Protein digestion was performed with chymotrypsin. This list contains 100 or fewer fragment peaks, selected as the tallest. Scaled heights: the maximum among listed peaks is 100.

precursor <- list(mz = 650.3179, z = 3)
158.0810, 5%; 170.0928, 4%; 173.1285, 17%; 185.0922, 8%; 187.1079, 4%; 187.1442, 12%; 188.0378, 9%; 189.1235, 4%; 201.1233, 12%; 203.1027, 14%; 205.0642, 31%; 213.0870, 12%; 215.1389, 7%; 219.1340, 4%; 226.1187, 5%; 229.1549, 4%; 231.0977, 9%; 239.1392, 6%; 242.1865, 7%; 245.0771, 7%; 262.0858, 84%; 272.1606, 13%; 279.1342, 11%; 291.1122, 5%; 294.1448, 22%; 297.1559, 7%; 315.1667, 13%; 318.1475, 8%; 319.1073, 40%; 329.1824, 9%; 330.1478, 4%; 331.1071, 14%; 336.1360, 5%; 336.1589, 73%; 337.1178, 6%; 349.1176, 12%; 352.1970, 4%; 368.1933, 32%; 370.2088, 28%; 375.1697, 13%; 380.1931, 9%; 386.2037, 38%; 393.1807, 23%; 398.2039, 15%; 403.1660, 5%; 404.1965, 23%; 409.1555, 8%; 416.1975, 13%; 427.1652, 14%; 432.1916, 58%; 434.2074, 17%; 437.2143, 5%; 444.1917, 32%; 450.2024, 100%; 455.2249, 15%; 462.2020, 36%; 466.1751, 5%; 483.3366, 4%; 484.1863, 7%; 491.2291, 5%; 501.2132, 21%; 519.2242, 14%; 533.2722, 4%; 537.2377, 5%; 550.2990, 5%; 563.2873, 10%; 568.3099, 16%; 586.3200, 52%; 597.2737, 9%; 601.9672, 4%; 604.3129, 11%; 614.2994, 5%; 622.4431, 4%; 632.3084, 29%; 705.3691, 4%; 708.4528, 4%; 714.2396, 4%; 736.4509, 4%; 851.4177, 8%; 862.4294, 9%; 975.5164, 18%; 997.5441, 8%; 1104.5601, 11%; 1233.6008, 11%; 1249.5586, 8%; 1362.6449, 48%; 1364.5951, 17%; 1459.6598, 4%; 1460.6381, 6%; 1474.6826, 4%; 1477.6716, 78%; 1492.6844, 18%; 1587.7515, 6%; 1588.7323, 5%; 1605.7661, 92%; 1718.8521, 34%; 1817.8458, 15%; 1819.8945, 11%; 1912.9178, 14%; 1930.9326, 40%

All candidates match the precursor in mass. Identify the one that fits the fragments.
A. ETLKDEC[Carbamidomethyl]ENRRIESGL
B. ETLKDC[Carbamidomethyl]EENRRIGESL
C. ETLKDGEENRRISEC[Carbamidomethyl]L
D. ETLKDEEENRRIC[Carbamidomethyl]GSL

D, that is, ETLKDEEENRRIC[Carbamidomethyl]GSL. b and y ion matches: 9 for A, 8 for B, 7 for C and 12 for D.

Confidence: 99%
Fragment assignments: 201.12 is y2-H2O; 203.10 is a2; 213.09 is b2-H2O; 219.13 is y2; 231.10 is b2; 705.37 is y6; 851.42 is y14-NH3++; 975.52 is y8; 1104.56 is y9; 1233.60 is y10; 1362.64 is y11; 1459.66 is y12-H2O; 1460.64 is y12-NH3; 1477.67 is y12; 1587.75 is y13-H2O; 1588.73 is y13-NH3; 1605.77 is y13; 1718.85 is y14; 1817.85 is b15; 1819.89 is y15